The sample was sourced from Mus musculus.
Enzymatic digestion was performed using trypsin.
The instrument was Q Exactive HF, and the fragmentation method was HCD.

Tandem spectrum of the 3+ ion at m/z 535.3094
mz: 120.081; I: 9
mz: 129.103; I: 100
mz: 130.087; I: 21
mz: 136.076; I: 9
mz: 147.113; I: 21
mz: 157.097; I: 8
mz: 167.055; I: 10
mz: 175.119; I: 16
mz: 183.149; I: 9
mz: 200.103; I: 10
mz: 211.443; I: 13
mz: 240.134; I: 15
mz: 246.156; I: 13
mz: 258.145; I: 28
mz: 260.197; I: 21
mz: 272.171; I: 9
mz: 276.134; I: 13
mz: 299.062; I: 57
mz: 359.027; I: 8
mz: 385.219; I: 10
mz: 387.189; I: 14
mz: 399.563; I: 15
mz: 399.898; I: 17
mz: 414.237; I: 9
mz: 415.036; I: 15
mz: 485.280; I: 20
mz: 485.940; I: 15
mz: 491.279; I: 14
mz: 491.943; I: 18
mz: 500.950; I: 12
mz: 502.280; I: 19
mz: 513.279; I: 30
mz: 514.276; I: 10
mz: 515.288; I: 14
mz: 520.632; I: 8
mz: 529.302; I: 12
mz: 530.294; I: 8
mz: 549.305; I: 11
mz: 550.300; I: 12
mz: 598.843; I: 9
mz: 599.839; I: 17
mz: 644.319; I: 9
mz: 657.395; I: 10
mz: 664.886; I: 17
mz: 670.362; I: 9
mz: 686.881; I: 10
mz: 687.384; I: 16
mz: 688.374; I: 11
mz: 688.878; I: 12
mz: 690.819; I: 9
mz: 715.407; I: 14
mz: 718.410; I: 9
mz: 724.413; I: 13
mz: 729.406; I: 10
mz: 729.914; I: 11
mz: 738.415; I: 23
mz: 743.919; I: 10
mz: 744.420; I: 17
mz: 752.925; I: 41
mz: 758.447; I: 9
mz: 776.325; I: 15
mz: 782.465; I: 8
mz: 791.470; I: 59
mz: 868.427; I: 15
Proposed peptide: unknown
Neutral mass: 1602.906 Da